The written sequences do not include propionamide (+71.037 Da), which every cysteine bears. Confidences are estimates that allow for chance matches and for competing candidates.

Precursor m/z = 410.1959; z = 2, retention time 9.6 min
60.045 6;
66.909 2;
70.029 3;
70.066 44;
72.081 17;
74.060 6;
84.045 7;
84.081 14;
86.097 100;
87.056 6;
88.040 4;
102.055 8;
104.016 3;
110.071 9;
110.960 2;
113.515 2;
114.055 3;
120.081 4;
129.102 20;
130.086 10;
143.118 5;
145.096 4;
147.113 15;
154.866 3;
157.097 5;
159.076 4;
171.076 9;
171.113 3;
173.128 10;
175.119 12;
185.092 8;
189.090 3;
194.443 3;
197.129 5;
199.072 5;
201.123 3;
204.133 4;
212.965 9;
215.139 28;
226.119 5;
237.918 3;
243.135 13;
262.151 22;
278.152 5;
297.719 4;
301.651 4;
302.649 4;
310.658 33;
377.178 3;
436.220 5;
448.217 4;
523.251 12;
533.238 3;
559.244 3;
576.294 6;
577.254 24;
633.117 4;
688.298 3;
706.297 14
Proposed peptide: IEEADSR
P(correct): 99%
Molecular formula: C32H54N10O15 | Explained intensity: 43% | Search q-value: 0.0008 | Taxon: Bos taurus
Labelled peaks: {"y(1)": 175.12, "y(2)": 262.15, "y(3)": 377.18, "y(4)": 448.22, "y(5)": 577.25, "y(6)": 706.30, "b(2)": 243.14, "y(5)-H2O": 559.24, "y(6)-H2O": 688.30, "a(2)": 215.14, "imm S": 60.05, "imm E-H2O": 84.05, "imm L/I": 86.10, "imm D": 88.04, "imm E": 102.06}

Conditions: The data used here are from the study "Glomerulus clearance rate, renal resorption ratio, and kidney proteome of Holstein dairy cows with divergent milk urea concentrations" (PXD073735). Species sampled: Bos taurus. Recorded for this sample: strain: German Holstein; material: kidney cortex and medulla; medium: total mixed ration, 15% crude protein. For digestion, trypsin was used. Instrument = Q Exactive HF.